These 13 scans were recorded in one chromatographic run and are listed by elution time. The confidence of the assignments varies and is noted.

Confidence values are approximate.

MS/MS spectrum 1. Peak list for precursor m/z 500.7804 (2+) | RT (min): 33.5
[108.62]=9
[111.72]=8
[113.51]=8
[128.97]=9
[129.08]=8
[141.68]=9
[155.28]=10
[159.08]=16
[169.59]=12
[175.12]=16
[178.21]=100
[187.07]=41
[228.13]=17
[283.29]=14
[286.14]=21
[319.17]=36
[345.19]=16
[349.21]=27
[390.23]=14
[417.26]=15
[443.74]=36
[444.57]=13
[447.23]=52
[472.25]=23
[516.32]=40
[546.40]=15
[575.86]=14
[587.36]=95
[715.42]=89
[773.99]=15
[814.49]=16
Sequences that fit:
1. DAVQAVK[GG]R | secure
Taxon: Homo sapiens
Neutral mass: 999.546 Da
Order not shown by the fragments: D1-A2
Fragment assignments:
ion	m/z
y4	587.36
y5	715.42
b2	187.07
y3	516.32
b3	286.14
internal VQ	228.13
a2	159.08
y1	175.12
y6	814.49
y2	417.26

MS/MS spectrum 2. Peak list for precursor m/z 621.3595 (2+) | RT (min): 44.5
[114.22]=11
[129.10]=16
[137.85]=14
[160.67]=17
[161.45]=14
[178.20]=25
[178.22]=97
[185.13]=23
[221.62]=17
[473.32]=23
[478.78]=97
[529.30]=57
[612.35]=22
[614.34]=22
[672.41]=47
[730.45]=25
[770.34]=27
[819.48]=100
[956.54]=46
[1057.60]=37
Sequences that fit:
1. ALTHFLK[GG]AAR | probable
Taxon: Homo sapiens
Neutral mass: 1240.704 Da
Order not shown by the fragments: A1-L2, L6-R10
Fragment assignments:
ion	m/z
y6	819.48
y7^2	478.78
y8^2	529.30
y5	672.41
y7	956.54
y8	1057.60
b2	185.13
precursor-H2O^2	612.35

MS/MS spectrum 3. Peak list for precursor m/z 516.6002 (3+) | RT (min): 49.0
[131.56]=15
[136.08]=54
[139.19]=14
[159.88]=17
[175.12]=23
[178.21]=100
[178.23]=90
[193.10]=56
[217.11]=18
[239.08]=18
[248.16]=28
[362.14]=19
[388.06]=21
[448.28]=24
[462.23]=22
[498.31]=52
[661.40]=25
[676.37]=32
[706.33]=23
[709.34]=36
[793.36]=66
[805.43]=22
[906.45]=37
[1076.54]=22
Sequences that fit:
1. LQETGLLSK[GG]C[Carbamidomethyl]ER | probable
Taxon: Homo sapiens
Neutral mass: 1546.779 Da
Order not shown by the fragments: L1-T4, G5-L6, K9-E11
Fragment assignments:
ion	m/z
y5	793.36
y6	906.45
y11-NH3^2	709.34
y4	706.33
y1	175.12
y8	1076.54

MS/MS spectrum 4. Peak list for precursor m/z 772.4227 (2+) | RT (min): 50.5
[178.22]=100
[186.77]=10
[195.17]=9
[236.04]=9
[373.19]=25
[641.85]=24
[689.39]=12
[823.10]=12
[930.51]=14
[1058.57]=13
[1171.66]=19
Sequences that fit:
1. MIQLQK[GG]NTANIR | probable
Taxon: Homo sapiens
Neutral mass: 1542.831 Da
Order not shown by the fragments: M1-Q3, K6-R12
Fragment assignments:
ion	m/z
b3	373.19
y10-NH3^2	641.85
y9	1171.66
y7	930.51
y8	1058.57

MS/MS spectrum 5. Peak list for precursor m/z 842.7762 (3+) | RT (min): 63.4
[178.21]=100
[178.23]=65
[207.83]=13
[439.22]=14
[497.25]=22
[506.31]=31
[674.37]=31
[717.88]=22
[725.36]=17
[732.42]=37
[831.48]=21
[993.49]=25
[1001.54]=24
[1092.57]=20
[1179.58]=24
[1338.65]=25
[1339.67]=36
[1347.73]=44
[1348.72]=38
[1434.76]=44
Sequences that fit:
1. LGHVVMGNNAVSPYQQVIEK[GG]TK | probable
Taxon: Homo sapiens
Neutral mass: 2525.307 Da
Order not shown by the fragments: L1-V5, M6-A10, P13-Q16, I18-K22
Fragment assignments:
ion	m/z
y10	1347.73
y11	1434.76
y5	732.42
b5	506.31
y10^2	674.37
b10	993.49
b12	1179.58
b10^2	497.25
y11^2	717.88
y6	831.48
b11	1092.57

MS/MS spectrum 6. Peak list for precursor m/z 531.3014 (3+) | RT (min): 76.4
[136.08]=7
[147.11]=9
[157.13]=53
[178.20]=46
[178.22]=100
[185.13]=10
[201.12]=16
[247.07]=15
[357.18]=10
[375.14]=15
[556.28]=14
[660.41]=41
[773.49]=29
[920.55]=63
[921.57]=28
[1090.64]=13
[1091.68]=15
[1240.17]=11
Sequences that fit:
1. AIMDAGIFITK[GG]AVK | probable
Taxon: Homo sapiens
Neutral mass: 1590.882 Da
Order not shown by the fragments: A1-I2, M3-A5, G6-I7, T10-V13
Fragment assignments:
ion	m/z
y7	920.55
a2	157.13
y5	660.41
y6	773.49
internal MDAG	375.14
internal MD	247.07
y9	1090.64
internal DAGI	357.18
b2	185.13
y1	147.11

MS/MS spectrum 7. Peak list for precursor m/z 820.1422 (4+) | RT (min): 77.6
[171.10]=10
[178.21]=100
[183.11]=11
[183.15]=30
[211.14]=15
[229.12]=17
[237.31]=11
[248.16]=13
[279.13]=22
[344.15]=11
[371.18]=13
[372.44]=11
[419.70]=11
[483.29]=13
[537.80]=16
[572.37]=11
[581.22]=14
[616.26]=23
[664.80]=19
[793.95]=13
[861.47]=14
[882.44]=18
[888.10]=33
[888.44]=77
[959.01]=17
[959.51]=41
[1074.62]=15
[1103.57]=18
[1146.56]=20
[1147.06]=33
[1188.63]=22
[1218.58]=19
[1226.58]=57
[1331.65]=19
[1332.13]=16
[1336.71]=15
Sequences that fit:
1. LDDTGNPIC[Carbamidomethyl]SC[Carbamidomethyl]QPVHTFFGGPTC[Carbamidomethyl]K[GG]LLTK | probable
Taxon: Homo sapiens
Neutral mass: 3276.540 Da
Order not shown by the fragments: L1-D2, T4-N6, P7-I8, S10-Q12, P13-F18, P21-L26, T27-K28
Fragment assignments:
ion	m/z
y22^3 isotope	888.44
y20^2	1226.58
y19^2 isotope	1147.06
y22^3	888.10
b6	616.26
y10	1188.63
y19^2	1146.56
y22^2	1331.65
y16^2	959.01
b2	229.12
y8^2	537.80
y2	248.16
b3	344.15

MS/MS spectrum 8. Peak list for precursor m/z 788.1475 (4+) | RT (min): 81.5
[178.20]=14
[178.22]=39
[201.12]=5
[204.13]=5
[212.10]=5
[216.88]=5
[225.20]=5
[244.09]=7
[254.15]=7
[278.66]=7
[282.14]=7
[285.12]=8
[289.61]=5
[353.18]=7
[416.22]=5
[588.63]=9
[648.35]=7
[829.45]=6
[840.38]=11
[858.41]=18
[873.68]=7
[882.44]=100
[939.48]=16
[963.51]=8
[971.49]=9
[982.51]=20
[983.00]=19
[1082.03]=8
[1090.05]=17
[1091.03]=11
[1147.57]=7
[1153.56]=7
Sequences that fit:
1. EGIAMDQLLSQSLPNDGDEKYEK[GG]TIIK | outside chance
2. EGIAMDQLLSQSLPNDGDEK[GG]YEKTIIK | outside chance
Neutral mass: 3148.561 Da
Fragment assignments (best match):
ion	m/z
y14^2	882.44
y16^2	982.51
b8	858.41
y18^2	1090.05
y14^3	588.63
b9	971.49
b4-H2O	353.18
b3-H2O	282.14
internal LSQS	416.22
internal PN	212.10
internal LS	201.12

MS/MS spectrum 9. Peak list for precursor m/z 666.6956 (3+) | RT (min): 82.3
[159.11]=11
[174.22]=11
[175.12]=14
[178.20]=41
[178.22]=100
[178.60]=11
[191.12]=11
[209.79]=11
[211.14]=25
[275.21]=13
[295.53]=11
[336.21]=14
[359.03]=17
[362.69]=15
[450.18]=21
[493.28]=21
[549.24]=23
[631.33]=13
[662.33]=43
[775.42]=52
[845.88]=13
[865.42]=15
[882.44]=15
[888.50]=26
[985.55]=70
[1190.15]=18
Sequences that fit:
1. EAK[GG]LTDQLPLIIVC[Carbamidomethyl]DR | probable
Neutral mass: 1997.065 Da
Order not shown by the fragments: E1-L8, C14-D15
Fragment assignments:
ion	m/z
y8	985.55
y6	775.42
y5	662.33
y7	888.50
internal LP	211.14
y4	549.24
y8^2	493.28
y3	450.18
b7-H2O	882.44
y1	175.12

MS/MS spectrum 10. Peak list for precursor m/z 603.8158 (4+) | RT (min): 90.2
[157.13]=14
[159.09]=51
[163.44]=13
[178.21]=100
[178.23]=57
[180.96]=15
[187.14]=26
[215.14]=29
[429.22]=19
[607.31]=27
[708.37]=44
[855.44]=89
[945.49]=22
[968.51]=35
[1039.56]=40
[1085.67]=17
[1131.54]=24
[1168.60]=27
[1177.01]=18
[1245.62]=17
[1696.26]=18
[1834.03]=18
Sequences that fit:
1. ITELRPFNSWEALFTK[GG]MSK | probable
Taxon: Homo sapiens
Neutral mass: 2411.234 Da
Order not shown by the fragments: I1-T2, E3-W10, A12-L13, T15-K19
Fragment assignments:
ion	m/z
y6	855.44
imm(W)	159.09
y5	708.37
y8	1039.56
b2	215.14
y9	1168.60
a2	187.14

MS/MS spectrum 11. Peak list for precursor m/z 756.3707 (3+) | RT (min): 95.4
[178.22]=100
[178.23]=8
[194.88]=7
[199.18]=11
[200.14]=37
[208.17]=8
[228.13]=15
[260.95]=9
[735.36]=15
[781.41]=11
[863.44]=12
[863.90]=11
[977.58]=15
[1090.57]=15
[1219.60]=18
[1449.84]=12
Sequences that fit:
1. NLNSLFNNMEELIK[GG]DGSSK | uncertain
Neutral mass: 2266.090 Da
Fragment assignments:
ion	m/z
a2	200.14
y10	1219.60
y9	1090.57
y6	735.36
b2	228.13

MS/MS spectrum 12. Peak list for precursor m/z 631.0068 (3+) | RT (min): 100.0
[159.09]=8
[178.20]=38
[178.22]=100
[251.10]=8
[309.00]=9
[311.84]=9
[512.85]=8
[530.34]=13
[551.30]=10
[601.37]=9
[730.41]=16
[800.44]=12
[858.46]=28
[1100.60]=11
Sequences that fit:
1. GSFSLLWK[GG]GAEALLER | probable
Taxon: Homo sapiens
Neutral mass: 1889.999 Da
Order not shown by the fragments: G1-F3, S4-W7, G9-A10, A12-R16
Fragment assignments:
ion	m/z
y8	858.46
y6	730.41
y13^2	800.44
y9	1100.60
y5	601.37
imm(W)	159.09

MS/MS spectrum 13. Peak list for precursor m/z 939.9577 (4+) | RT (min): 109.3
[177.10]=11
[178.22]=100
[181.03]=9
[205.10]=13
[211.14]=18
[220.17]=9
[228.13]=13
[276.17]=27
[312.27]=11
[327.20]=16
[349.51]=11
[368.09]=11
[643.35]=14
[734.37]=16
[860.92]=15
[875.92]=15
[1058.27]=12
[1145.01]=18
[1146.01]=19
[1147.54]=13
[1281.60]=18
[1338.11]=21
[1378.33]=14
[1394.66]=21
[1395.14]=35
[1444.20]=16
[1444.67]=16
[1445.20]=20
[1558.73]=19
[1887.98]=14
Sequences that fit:
1. GFDPLLNLVLDGTIEYMRDPDDQYK[GG]LTEDTR | probable
Taxon: Homo sapiens
Neutral mass: 3755.802 Da
Order not shown by the fragments: G1-F2, D3-L6, N7-L8, D11-I14, E15-K25, L26-D29, T30-R31
Fragment assignments:
ion	m/z
y2	276.17
y22^2	1394.66
y21^2	1338.11
y17^2	1145.01
y6	734.37
y23^2	1444.20
internal NLV	327.20
b6	643.35
b2	205.10
a2	177.10

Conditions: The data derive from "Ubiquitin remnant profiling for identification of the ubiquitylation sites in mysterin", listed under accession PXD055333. The analysed material came from Homo sapiens. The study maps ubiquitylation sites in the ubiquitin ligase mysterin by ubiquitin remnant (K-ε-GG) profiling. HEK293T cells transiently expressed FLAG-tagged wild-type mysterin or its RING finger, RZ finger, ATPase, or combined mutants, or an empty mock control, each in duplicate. Sample details: strain: HEK293T; material: cells; genotype: mysterin RING finger mutant (H4014N) overexpression; extract: K-ε-GG ubiquitin remnant peptide enrichment. The protein sample was treated with trypsin for digestion. The instrument in this experiment was Orbitrap Fusion Lumos; ions were fragmented by HCD.